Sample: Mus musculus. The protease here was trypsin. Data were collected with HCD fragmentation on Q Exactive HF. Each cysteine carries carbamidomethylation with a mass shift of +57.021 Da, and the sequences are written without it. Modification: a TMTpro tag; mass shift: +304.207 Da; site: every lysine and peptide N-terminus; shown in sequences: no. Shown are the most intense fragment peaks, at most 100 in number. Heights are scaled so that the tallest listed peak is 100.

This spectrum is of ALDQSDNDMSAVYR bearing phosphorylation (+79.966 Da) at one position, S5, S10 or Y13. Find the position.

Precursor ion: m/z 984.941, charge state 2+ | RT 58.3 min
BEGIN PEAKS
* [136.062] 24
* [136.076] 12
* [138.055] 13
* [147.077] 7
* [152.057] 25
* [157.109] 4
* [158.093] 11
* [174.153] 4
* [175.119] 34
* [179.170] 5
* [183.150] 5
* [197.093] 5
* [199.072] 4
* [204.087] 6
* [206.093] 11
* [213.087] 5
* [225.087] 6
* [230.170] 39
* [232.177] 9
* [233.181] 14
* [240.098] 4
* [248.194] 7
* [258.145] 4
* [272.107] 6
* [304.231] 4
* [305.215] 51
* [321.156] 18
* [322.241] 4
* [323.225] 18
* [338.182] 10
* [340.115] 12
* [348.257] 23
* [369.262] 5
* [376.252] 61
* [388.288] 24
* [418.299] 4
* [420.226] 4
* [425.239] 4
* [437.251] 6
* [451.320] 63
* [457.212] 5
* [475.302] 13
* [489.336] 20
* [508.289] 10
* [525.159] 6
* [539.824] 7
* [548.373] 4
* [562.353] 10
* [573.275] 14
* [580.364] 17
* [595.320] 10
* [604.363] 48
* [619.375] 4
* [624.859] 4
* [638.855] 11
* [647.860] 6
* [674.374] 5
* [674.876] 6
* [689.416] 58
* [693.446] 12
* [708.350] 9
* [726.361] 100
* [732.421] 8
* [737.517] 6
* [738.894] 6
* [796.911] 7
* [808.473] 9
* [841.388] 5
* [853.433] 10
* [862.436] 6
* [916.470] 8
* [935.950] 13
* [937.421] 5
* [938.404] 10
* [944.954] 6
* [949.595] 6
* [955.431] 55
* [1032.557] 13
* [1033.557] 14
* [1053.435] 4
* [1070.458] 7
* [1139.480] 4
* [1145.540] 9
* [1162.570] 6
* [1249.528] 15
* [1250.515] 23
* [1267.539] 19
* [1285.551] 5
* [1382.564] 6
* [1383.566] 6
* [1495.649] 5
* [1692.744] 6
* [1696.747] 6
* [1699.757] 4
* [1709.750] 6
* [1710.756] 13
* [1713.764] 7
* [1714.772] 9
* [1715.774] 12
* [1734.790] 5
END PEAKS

Take y5 at 595.320, y6 at 726.361 and y8 at 955.431: this evidence fits S5 and not S10. Putting the modification on S5 matches y5 at 595.320, y6 at 726.361 and y8 at 955.431; putting it on Y13 does not. The modification resides on S5; written in full, ALDQS[Phospho]DNDMSAVYR.

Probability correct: 99%
Peaks accounted for:
m/z 136.076: imm(Y)
m/z 157.109: y1-H2O
m/z 158.093: y1-NH3
m/z 175.119: y1
m/z 258.145: int(SAV)
m/z 305.215: tag ion
m/z 321.156: y2-NH3
m/z 338.182: y2
m/z 348.257: a1
m/z 376.252: b1
m/z 420.226: y3-NH3
m/z 437.251: y3
m/z 489.336: b2
m/z 508.289: y4
m/z 595.320: y5
m/z 604.363: b3
m/z 708.350: y6-H2O
m/z 726.361: y6
m/z 732.421: b4
m/z 841.388: y7
m/z 916.470: b6-H3PO4
m/z 935.950: p-H3PO4^2
m/z 937.421: y8-H2O
m/z 938.404: y8-NH3
m/z 955.431: y8
m/z 1053.435: y9-NH3
m/z 1070.458: y9
m/z 1139.480: y10-H3PO4
m/z 1145.540: b8-H3PO4
m/z 1267.539: y11-H3PO4
m/z 1382.564: y12-H3PO4
m/z 1383.566: y12-H3PO4+i
m/z 1495.649: y13-H3PO4